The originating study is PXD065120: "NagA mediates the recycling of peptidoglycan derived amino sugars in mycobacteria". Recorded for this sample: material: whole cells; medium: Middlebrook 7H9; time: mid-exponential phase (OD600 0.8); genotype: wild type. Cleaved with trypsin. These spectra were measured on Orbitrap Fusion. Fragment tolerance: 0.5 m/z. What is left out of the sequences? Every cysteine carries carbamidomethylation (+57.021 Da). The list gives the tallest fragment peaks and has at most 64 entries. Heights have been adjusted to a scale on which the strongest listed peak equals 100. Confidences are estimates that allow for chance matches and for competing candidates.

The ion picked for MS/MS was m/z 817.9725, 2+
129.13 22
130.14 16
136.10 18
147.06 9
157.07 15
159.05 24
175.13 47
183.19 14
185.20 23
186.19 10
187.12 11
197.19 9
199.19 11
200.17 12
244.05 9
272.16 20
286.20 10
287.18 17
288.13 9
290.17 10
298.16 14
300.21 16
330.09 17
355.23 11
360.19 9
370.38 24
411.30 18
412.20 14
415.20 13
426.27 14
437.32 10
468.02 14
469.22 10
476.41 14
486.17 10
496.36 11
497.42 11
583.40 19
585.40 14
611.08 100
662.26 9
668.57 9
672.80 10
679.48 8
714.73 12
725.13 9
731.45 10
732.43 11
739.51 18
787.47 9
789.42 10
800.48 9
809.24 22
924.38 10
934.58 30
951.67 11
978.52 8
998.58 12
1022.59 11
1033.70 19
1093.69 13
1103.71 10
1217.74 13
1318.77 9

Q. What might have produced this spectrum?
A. WLDAVVPDRPVVLR
Conf.: 0.99

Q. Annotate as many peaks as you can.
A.
* 157.07 = y(1)-H2O
* 175.13 = y(1)
* 272.16 = a(2)
* 300.21 = b(2)
* 415.20 = b(3)
* 476.41 = y(8)++
* 486.17 = b(4)
* 583.40 = y(5)
* 585.40 = b(5)
* 611.08 = y(11)++
* 668.57 = y(12)++
* 725.13 = y(13)++
* 739.51 = y(6)
* 809.24 = parent-H2O++
* 934.58 = y(8)-NH3
* 951.67 = y(8)
* 1318.77 = y(12)-NH3